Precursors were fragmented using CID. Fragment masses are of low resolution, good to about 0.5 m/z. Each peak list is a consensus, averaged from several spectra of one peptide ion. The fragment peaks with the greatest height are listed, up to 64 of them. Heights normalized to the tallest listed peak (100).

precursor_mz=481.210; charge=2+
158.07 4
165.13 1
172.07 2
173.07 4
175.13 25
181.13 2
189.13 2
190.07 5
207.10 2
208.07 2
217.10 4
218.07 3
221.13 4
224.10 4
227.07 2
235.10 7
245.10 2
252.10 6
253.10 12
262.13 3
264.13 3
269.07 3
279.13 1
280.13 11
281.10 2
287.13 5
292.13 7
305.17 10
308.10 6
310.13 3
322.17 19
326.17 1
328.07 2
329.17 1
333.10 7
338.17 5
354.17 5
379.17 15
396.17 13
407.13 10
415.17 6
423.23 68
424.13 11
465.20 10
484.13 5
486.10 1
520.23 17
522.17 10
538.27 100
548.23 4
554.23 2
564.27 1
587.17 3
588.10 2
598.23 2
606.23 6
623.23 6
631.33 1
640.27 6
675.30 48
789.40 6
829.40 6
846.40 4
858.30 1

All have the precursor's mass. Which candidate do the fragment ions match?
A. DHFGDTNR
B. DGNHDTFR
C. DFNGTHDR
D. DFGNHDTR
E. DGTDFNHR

Final answer: B, DGNHDTFR.

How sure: confident
Peak annotations:
| m/z | ion |
|---|---|
| 175.13 | y1 |
| 322.17 | y2 |
| 423.23 | y3 |
| 538.27 | y4 |
| 675.30 | y5 |
| 338.17 | y5 2+ |
| 789.40 | y6 |
| 846.40 | y7 |
| 173.07 | b2 |
| 287.13 | b3 |
| 640.27 | b6 |
| 158.07 | y1-NH3 |
| 305.17 | y2-NH3 |
| 520.23 | y4-H2O |
| 829.40 | y7-NH3 |
| 269.07 | b3-H2O |
| 407.13 | b4-NH3 |
| 522.17 | b5-NH3 |
| 623.23 | b6-NH3 |
| 396.17 | a4 |